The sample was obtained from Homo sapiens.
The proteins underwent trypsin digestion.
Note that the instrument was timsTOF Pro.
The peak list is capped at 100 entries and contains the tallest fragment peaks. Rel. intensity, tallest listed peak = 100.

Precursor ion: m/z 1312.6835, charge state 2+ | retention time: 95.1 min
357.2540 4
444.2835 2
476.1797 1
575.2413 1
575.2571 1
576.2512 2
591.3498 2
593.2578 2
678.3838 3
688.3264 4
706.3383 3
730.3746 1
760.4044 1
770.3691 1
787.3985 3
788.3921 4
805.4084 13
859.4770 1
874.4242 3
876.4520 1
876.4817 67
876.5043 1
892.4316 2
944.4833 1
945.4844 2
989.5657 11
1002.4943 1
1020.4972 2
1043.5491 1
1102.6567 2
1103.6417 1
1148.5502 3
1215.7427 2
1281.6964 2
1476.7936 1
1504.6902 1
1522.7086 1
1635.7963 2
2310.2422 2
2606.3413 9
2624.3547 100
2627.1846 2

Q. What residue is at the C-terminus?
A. Lysine (K).

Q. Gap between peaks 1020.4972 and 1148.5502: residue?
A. The gap is 128.0530, which matches glutamine (Q), residue mass 128.0586.

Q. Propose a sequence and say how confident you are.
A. ESVNYLVSQQNM[+15.9949]LLIPTSFSPLK
Match probability: 99%

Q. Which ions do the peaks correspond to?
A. 357.2540 -> y3+, 444.2835 -> y4+, 575.2413 -> b5-H2O+, 591.3498 -> y5+, 593.2578 -> b5+, 678.3838 -> y6+, 688.3264 -> b6-H2O+, 706.3383 -> b6+, 787.3985 -> b7-H2O+, 788.3921 -> b7-NH3+, 805.4084 -> b7+, 874.4242 -> b8-H2O+, 876.4817 -> y8+, 892.4316 -> b8+, 989.5657 -> y9+, 1002.4943 -> b9-H2O+, 1020.4972 -> b9+, 1102.6567 -> y10+, 1148.5502 -> b10+, 1215.7427 -> y11+, 1476.7936 -> y13+, 1504.6902 -> b13-H2O+, 1522.7086 -> b13+, 1635.7963 -> b14+, 2624.3547 -> p+